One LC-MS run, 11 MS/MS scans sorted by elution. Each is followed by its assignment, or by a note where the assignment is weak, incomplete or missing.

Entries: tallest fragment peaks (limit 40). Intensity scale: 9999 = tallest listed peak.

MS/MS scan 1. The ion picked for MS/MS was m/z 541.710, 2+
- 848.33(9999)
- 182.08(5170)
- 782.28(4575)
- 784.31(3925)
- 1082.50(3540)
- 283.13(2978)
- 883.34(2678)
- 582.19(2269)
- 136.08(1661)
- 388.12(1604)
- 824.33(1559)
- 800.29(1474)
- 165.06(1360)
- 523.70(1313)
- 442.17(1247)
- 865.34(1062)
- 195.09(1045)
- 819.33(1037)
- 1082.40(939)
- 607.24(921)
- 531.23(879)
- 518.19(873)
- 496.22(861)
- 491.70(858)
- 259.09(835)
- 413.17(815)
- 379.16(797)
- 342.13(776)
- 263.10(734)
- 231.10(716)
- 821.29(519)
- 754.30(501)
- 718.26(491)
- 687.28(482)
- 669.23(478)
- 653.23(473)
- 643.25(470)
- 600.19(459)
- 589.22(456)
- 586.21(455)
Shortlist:
1. EEM[+15.9949]GHAETY (90%)
Elemental formula: C44H63N11O19S
Protein match: Protein strawberry notch homolog 1 (SBNO1, A3KN83)
Matched peaks: 182.08 [y_1]; 782.28 [b_7-H2O]; 283.13 [y_2]; 883.34 [b_8-H2O]; 582.19 [b_5-H2O]; 136.08 [immonium Y]; 388.12 [b_3-H2O]; 824.33 [y_7]; 800.29 [b_7]; 442.17 [b_8-H2O++]; 195.09 [GH internal]; 259.09 [b_2]; 342.13 [b_3-CH4SO]; 653.23 [b_6-H2O]

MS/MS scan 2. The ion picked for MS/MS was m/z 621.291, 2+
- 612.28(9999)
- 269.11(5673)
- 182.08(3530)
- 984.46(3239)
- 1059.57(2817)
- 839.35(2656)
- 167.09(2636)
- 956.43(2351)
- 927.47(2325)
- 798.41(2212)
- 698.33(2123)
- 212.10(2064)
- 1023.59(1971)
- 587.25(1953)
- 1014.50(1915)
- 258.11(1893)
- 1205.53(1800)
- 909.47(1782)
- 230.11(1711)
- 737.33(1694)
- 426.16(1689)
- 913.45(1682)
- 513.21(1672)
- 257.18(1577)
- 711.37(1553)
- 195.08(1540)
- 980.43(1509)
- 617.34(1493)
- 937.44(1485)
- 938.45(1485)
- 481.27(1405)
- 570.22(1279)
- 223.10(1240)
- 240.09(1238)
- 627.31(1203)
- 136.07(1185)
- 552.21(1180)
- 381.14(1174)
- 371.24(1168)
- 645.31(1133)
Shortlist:
1. QEADSGKGTVSY (90%)
Elemental formula: C51H80N14O22
Protein match: DNA polymerase alpha catalytic subunit (POLA1, P09884)
Matched peaks: 612.28 [parent-H2O++]; 269.11 [y_2]; 182.08 [y_1]; 984.46 [y_10]; 956.43 [b_10-NH3]; 798.41 [y_8]; 258.11 [b_2]; 230.11 [a_2]; 426.16 [b_4-H2O]; 711.37 [y_7]; 570.22 [b_6-H2O]; 136.07 [immonium Y]

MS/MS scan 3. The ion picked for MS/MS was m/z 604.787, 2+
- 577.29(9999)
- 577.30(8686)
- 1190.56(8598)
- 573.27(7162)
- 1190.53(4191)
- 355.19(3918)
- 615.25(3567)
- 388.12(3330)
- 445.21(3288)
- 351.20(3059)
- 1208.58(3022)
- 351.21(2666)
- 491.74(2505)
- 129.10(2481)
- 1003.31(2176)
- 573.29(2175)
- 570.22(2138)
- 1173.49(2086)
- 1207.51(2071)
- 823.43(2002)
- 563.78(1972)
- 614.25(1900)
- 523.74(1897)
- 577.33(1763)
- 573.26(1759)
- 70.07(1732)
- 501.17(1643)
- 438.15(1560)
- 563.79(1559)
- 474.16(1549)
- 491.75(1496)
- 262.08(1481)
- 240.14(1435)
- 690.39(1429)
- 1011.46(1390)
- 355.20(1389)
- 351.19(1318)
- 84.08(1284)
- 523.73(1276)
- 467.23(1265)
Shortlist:
1. QEM[+15.9949]NIPEKGF (90%)
Elemental formula: C52H81N13O18S
Protein match: Pogo transposable element with KRAB domain (POGK, Q9P215)
Matched peaks: 577.30 [y_5]; 615.25 [b_5-NH3]; 388.12 [b_3-NH3]; 351.20 [y_3]; 614.25 [b_5-H2O]; 70.07 [immonium P]; 501.17 [b_4-H2O]; 690.39 [y_6]; 84.08 [immonium K-NH3]; 467.23 [y_8-H2O++]

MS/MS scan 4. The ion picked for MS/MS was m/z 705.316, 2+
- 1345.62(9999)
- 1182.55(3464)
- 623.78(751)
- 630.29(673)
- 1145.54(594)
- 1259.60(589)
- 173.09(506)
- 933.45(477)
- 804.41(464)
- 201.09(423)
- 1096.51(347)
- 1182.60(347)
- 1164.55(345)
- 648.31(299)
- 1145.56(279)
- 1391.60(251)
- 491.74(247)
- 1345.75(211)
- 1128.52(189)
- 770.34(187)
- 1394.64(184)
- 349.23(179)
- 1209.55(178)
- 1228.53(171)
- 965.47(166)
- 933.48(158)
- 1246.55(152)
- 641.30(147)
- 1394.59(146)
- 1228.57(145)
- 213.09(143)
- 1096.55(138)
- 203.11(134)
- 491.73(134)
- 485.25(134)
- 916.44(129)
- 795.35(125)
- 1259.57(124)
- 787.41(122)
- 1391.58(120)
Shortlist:
1. AEM[+15.9949]EERFYRY (90%)
Elemental formula: C62H88N16O20S
Protein match: Chromodomain-helicase-DNA-binding protein 4 (CHD4, Q14839)
Matched peaks: 1145.54 [y_8-CH4SO]; 173.09 [a_2]; 933.45 [y_6]; 804.41 [y_5]; 201.09 [b_2]; 1164.55 [b_9-CH4SO]; 648.31 [y_4]; 1209.55 [y_8]; 1228.53 [b_9]; 916.44 [y_6-NH3]

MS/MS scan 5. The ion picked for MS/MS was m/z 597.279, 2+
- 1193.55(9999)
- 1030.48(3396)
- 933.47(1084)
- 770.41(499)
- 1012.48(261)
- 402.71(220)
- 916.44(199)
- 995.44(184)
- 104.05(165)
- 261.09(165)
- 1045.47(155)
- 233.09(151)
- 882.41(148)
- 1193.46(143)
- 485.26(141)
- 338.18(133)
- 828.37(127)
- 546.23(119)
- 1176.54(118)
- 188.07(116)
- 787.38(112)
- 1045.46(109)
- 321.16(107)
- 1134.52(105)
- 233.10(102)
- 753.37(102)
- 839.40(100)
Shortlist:
1. MEERFYRY (99%)
Elemental formula: C54H76N14O15S
Matched peaks: 1193.55 [parent]; 933.47 [y_6]; 1012.48 [b_7]; 402.71 [y_5++]; 916.44 [y_6-NH3]; 995.44 [b_7-NH3]; 104.05 [immonium M]; 261.09 [b_2]; 1045.47 [y_7-NH3]; 233.09 [a_2]; 338.18 [y_2]; 546.23 [b_4]; 787.38 [y_5-NH3]; 321.16 [y_2-NH3]

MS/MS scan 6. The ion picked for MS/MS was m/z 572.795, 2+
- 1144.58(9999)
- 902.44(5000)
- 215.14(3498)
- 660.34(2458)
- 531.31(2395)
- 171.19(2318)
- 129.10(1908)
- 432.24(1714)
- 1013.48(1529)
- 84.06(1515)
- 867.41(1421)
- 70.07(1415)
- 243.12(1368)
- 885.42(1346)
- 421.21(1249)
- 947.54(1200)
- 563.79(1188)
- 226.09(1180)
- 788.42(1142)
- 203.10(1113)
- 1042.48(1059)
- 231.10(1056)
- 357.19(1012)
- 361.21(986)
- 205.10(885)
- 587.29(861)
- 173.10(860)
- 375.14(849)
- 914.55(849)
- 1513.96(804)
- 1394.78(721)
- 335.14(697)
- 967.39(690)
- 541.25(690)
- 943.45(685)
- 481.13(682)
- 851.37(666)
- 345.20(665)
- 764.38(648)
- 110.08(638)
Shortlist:
1. LENQEVARW (99%)
Elemental formula: C50H77N15O16
Protein match: GPI alpha-1,2-mannosyltransferase 3 (PIGB, Q92521)
Matched peaks: 1144.58 [parent]; 902.44 [y_7]; 215.14 [a_2]; 660.34 [y_5]; 531.31 [y_4]; 432.24 [y_3]; 1013.48 [y_8-H2O]; 885.42 [y_7-NH3]; 563.79 [parent-H2O++]; 788.42 [y_6]; 205.10 [y_1]

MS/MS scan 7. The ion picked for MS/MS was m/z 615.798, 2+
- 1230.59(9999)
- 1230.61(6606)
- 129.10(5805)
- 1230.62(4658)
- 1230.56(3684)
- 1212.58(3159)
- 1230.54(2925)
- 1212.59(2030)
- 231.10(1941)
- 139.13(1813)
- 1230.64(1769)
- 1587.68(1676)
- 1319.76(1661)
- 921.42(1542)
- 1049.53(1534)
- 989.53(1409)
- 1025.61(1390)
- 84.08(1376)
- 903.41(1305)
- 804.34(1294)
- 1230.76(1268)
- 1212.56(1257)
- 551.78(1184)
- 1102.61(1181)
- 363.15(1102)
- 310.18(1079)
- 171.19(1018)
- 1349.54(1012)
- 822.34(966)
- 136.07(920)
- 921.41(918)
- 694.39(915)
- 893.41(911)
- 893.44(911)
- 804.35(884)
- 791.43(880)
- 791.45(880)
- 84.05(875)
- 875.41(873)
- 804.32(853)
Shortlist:
1. EEMFREVKY (90%)
Elemental formula: C55H83N13O17S
Protein match: PAX-interacting protein 1 (PAXIP1, Q6ZW49)
Matched peaks: 231.10 [a_2]; 1049.53 [b_8]; 84.08 [immonium K-NH3]; 903.41 [b_7-H2O]; 804.34 [b_6-H2O]; 310.18 [y_2]; 822.34 [b_6]; 136.07 [immonium Y]; 921.41 [b_7]; 694.39 [y_5]

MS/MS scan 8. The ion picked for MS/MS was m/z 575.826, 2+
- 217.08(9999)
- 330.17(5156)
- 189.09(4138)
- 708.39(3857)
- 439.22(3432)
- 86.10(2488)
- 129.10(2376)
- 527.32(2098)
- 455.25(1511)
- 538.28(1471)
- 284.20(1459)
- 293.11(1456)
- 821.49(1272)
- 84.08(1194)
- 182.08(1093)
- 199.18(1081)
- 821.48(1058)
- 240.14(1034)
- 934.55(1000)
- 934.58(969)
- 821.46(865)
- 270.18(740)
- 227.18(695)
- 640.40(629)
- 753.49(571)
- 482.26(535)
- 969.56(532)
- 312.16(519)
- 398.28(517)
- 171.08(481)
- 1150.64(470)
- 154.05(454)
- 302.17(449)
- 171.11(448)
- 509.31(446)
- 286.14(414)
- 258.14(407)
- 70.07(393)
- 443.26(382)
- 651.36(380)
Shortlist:
1. SELLGLVKEY (99%)
Elemental formula: C53H87N11O17
Protein match: LisH domain-containing protein ARMC9 (ARMC9, Q7Z3E5)
Matched peaks: 217.08 [b_2]; 330.17 [b_3]; 189.09 [a_2]; 708.39 [y_6]; 439.22 [y_3]; 86.10 [immonium L/I]; 538.28 [y_4]; 284.20 [LLG internal]; 293.11 [y_2-H2O]; 182.08 [y_1]; 199.18 [LL-CO internal]; 821.48 [y_7]; 240.14 [KE-H2O internal]; 934.55 [y_8]; 270.18 [GLV internal]; 227.18 [LL internal]; 482.26 [b_5-H2O]; 969.56 [b_9]; 312.16 [b_3-H2O]; 398.28 [GLVK internal]; 1150.64 [parent]; 302.17 [a_3]; 171.11 [LG internal]; 258.14 [KE internal]; 443.26 [b_4]; 651.36 [y_5]

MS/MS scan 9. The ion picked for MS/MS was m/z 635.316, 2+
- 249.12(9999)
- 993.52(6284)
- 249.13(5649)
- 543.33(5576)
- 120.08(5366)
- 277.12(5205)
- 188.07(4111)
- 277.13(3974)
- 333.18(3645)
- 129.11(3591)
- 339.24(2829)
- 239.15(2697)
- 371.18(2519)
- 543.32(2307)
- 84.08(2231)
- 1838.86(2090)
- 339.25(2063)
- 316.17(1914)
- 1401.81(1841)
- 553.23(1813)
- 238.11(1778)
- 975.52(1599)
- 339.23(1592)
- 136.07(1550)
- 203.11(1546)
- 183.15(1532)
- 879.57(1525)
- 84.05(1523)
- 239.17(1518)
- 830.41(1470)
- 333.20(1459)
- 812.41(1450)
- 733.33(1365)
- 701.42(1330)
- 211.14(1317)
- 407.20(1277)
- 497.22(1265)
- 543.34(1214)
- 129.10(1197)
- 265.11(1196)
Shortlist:
1. FEYEGTPLKW (60%)
Matched peaks: 249.12 [a_2]; 993.52 [y_8]; 543.33 [y_4]; 120.08 [immonium F]; 277.12 [b_2]; 339.24 [PLK internal]; 136.07 [immonium Y]

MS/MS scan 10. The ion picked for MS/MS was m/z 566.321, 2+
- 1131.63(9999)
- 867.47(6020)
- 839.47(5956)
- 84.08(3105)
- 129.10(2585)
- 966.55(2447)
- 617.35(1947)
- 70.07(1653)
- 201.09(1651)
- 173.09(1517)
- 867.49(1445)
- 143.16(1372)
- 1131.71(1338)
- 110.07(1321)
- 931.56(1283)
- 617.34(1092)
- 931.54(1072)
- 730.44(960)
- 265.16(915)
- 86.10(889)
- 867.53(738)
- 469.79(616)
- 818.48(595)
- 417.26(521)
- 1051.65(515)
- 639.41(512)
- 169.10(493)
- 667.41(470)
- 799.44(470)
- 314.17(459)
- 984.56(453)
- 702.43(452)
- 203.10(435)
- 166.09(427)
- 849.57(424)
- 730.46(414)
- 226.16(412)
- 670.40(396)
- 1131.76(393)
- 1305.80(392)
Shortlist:
1. AELFRIHVF (99%)
Elemental formula: C55H82N14O12
Protein match: Rab GTPase-activating protein 1 (RABGAP1, Q9Y3P9)
Matched peaks: 1131.63 [parent]; 966.55 [b_8]; 201.09 [b_2]; 173.09 [a_2]; 867.49 [b_7]; 110.07 [immonium H]; 931.56 [y_7]; 617.34 [b_5]; 730.44 [b_6]; 265.16 [y_2]; 86.10 [immonium L/I]; 818.48 [y_6]; 314.17 [b_3]; 702.43 [a_6]; 166.09 [y_1]

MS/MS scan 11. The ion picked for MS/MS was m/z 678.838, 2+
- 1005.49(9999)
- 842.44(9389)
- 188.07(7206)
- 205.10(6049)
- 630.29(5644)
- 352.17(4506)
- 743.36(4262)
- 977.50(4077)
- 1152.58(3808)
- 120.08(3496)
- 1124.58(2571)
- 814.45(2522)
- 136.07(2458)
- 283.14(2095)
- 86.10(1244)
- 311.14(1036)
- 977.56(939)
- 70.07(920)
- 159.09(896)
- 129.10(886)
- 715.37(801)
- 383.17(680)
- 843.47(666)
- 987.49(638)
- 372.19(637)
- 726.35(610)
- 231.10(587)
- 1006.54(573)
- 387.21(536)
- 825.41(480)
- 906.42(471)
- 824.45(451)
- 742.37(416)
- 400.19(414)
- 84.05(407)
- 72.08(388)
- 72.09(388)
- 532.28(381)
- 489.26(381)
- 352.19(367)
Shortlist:
1. TERQDLVYFW (99%)
Elemental formula: C64H89N15O18
Protein match: E3 ubiquitin-protein ligase UBR5 (UBR5, O95071)
Matched peaks: 1005.49 [b_8]; 842.44 [b_7]; 205.10 [y_1]; 630.29 [b_5]; 352.17 [y_2]; 743.36 [b_6]; 977.50 [a_8]; 1152.58 [b_9]; 120.08 [immonium F]; 814.45 [a_7]; 136.07 [immonium Y]; 283.14 [YF-CO internal]; 86.10 [immonium L/I]; 311.14 [YF internal]; 159.09 [immonium W]; 715.37 [a_6]; 987.49 [b_8-H2O]; 372.19 [b_6++]; 726.35 [b_6-NH3]; 231.10 [b_2]; 825.41 [b_7-NH3]; 400.19 [RQD internal]; 84.05 [immonium E-H2O]; 72.08 [immonium V]

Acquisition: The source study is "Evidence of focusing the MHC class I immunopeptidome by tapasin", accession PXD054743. Sampled organism(s): Homo sapiens. Sample details: strain: LCL 721.220; material: B-lymphoblast cell line; genotype: HLA-B*44:02 with tapasin; extract: MHC class I immunoaffinity purified peptides, acid eluted; fraction: 5. Take into account that no protease digestion was applied to these peptides. Measured on TripleTOF 5600.